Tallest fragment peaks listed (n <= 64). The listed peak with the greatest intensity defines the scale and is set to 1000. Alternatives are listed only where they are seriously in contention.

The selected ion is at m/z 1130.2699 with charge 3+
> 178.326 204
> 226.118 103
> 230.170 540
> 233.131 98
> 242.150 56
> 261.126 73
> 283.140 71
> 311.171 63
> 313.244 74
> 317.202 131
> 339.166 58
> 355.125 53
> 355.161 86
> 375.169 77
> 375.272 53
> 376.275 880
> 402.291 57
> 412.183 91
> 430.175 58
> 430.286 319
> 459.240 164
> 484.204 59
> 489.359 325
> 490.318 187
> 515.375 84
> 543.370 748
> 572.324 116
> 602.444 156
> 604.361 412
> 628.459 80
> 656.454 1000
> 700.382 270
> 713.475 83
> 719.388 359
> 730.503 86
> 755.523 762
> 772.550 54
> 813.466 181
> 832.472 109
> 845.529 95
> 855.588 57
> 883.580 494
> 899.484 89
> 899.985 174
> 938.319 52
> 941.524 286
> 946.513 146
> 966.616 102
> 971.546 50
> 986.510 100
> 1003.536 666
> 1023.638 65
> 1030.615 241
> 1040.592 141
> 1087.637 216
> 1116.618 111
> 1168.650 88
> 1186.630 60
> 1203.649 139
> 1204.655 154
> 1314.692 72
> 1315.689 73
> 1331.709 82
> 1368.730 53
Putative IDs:
1) (+229.16)-SLLIVQM(+15.99)GPQEENLMIQSIGNIMNNK(+229.16), 0.90
PTMs: a TMT 6/10/11-plex tag on the N-terminus, oxidation on M7 and a TMT 6/10/11-plex tag on K26; Molecular formula: C140[13C]8H252N36[15N]2O45S3; Mass error: -2.7 ppm; Bond coverage: 11 of 25; Protein's organism: Mus musculus; Stretches of unproven order: P9-M23
Peak assignments: 656.454 = b(4), 376.275 = y(1), 755.523 = b(5), 543.370 = b(3), 230.170 = cleaved tag, 883.580 = b(6), 604.361 = y(3), 430.286 = b(2), 1030.615 = b(7), 1087.637 = b(8), 490.318 = y(2), 317.202 = b(1), 226.118 = int(PQ), 966.616 = b(7)-CH4SO, 412.183 = int(GPQE), 355.161 = int(PQE), 515.375 = a(3), 628.459 = a(4), 375.169 = int(VQM(+15.99)), 283.140 = int(GPQ), 1023.638 = b(8)-CH4SO, 484.204 = int(PQEE), 430.175 = int(QM(+15.99)GP), 402.291 = a(2), 855.588 = a(6), 242.150 = int(IQ)

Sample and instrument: The sample was prepared from Mus musculus. Digestion: trypsin. These spectra were measured on Orbitrap Fusion Lumos.